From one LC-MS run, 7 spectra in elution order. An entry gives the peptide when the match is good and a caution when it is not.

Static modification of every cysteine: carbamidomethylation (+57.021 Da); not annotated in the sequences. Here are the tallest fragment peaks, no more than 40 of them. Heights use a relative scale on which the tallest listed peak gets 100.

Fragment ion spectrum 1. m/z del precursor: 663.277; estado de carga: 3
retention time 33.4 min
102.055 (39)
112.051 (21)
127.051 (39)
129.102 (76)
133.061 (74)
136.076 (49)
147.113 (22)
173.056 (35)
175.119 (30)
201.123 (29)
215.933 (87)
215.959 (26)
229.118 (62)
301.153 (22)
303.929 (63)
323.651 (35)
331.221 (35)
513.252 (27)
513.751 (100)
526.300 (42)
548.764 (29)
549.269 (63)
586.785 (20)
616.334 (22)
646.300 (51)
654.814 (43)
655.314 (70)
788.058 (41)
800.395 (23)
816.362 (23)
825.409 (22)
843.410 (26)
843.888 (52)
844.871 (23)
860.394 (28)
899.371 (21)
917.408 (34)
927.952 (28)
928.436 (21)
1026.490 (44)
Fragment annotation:
ion	m/z
y1 +K	147.113
y7	860.394
y8 +G	917.408
b2 +GD	173.056
y1-H2O	129.102
y16-H2O(2+)	899.371
Imm-E	102.055
Top hit: GDEDDKGPPCGPVNCNEK
Confidence: 0.60
Not ruled out: none in contention

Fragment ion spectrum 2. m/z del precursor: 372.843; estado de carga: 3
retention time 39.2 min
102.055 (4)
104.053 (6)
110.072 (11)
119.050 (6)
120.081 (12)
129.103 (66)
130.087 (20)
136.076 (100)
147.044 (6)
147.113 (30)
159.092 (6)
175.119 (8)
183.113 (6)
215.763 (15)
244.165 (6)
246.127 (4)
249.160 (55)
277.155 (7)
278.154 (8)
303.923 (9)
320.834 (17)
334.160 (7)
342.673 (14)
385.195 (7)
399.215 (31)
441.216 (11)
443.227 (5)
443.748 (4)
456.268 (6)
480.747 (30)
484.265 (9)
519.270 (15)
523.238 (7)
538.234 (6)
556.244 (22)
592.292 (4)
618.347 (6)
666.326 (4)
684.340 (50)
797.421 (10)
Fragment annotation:
ion	m/z
y1 +K	147.113
y4 +VCW	592.292
y7(2+) +GHV	443.227
y8(2+) +C	523.238
y1-H2O	129.103
y1-NH3	130.087
Imm-H	110.072
Imm-W	159.092
Top hit: ACGHVVCWK
Confidence: 0.90
Not ruled out: none in contention
From protein: FYVE, RhoGEF and PH domain-containing protein 4 (Fgd4, Q91ZT5)

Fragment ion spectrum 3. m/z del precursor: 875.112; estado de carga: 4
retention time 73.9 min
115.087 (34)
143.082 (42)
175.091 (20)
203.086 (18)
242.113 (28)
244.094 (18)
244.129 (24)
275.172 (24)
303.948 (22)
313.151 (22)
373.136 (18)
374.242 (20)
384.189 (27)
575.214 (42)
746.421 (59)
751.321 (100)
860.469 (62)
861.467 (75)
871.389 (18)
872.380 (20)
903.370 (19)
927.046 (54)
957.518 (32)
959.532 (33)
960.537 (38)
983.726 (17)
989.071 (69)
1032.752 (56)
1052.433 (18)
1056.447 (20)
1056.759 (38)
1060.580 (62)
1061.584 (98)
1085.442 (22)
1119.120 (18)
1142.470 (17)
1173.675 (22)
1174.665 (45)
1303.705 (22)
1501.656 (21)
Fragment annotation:
ion	m/z
y8	1052.433
y13	1501.656
y13(2+)	751.321
y15(2+) +NQ	872.380
y22(3+)	903.370
y23(3+) +A	927.046
y24(3+) +W	989.071
y25(3+) +M	1032.752
y26(3+) +A	1056.447
y27(3+) +S	1085.442
y28(3+) +T	1119.120
b2 +AA	143.082
b3 +T	244.129
b4-H2O	313.151
b5-H2O	384.189
a2	115.087
Top hit: AATSAMWACQHCTFMNQPGTGHCEMCSLPR
Confidence: 0.90
Not ruled out: none in contention
From protein: Nuclear protein localization protein 4 homolog (Nploc4, P60670)
Probably co-isolated: AMDQEITVNPQFVQK/2 at m/z 874.44, with b2 203.086, y2 275.172, y3 374.242, b5 575.214, y6 746.421, y7 860.469, y8 959.532, y9 1060.580, y10 1173.675

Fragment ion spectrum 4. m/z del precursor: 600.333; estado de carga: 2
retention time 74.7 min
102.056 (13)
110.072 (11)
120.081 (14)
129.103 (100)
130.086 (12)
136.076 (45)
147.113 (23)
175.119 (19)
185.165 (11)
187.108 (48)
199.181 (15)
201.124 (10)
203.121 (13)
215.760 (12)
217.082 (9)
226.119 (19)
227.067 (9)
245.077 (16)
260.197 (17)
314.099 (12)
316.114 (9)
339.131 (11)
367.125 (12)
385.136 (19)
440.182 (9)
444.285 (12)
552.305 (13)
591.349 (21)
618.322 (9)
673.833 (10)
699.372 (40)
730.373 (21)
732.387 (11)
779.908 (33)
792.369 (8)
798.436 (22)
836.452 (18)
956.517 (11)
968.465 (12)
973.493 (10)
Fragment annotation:
ion	m/z
y1 +R	175.119
y8	956.517
b2-H2O	226.119
Top hit: KDSPWVKPSR
Confidence: 0.60
Not ruled out: none in contention

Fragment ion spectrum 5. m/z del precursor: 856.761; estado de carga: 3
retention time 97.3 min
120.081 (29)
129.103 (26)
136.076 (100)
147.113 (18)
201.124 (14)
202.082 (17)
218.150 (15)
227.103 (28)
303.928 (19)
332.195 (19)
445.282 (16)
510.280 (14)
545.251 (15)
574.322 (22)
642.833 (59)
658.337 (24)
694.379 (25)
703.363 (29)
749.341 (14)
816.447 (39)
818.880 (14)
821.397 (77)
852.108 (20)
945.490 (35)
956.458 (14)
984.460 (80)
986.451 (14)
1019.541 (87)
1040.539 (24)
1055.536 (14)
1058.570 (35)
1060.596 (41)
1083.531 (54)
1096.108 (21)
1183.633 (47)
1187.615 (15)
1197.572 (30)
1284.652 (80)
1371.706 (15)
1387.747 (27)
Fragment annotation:
ion	m/z
y1 +K	147.113
y2 +A	218.150
y3 +N	332.195
y4 +L	445.282
y5 +E	574.322
y6 +E	703.363
y7 +L	816.447
y8 +E	945.490
y9 +L	1058.570
y10 +E	1187.615
y11(2+) +P	642.833
y12 +S	1371.706
b4	545.251
b5 +L	658.337
b6 +Y	821.397
b7 +Y	984.460
b8 +V	1083.531
b9 +N	1197.572
y1-H2O	129.103
y2-NH3	201.124
a8	1055.536
NS internal	202.082
PE internal	227.103
Imm-Y	136.076
Top hit: RLCDLYYVNSPELELEELNAK
Confidence: 0.99
Not ruled out: none in contention
From protein: [Pyruvate dehydrogenase (acetyl-transferring)] kinase isozyme 1, mitochondrial (Pdk1, Q8BFP9)

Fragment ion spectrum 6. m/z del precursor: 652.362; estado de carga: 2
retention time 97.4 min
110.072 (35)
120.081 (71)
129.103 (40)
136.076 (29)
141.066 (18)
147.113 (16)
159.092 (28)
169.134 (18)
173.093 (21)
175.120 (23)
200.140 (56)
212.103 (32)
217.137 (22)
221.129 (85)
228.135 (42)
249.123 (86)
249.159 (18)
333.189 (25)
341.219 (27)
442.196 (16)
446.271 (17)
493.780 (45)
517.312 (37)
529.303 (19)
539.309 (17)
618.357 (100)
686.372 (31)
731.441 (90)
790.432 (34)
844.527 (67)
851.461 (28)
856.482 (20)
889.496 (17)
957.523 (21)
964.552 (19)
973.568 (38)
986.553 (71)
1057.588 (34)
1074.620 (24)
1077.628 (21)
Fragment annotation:
ion	m/z
y1 +R	175.120
y3 +AS	333.189
y4 +L	446.271
y5 +A	517.312
y6 +T	618.357
y7 +L	731.441
y8 +L	844.527
y9 +E	973.568
y10 +T	1074.620
b7	686.372
y10-NH3	1057.588
y10-NH3(2+)	529.303
b2-H2O	141.066
b3-H2O	212.103
b5-H2O	442.196
Top hit: GTATELLTALASR
Confidence: 0.99
Not ruled out: none in contention
From protein: F-box/LRR-repeat protein 8 (Fbxl8, Q8CIG9)

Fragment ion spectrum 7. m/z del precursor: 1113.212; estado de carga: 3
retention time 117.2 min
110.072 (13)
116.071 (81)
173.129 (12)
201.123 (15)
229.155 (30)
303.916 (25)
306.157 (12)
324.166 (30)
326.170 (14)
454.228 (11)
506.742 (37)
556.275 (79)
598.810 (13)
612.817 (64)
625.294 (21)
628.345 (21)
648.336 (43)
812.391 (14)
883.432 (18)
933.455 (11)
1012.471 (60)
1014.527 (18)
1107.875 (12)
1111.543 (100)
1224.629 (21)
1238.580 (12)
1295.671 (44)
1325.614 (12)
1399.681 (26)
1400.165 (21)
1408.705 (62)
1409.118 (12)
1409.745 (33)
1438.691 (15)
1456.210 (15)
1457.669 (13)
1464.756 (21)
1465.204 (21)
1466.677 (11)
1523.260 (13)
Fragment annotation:
ion	m/z
b2 +SI	201.123
a2	173.129
Imm-H	110.072
Top hit: SIIFEEHMDKINSCFSANTVEQIIENLR
Confidence: 0.40
Not ruled out: none in contention

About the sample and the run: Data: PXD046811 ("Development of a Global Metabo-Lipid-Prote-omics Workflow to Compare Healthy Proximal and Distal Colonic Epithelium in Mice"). organism=Mus musculus. Proximal and distal colonic epithelium of healthy wild-type mice were compared using a combined metabolomics, lipidomics and proteomics workflow. Each colon region was sampled from four mice in three biopsies each. The proteomics data are label-free. The sample: genotype: wild type; health: healthy. The proteins underwent trypsin digestion. Which instrument and fragmentation? Q Exactive HF-X and HCD.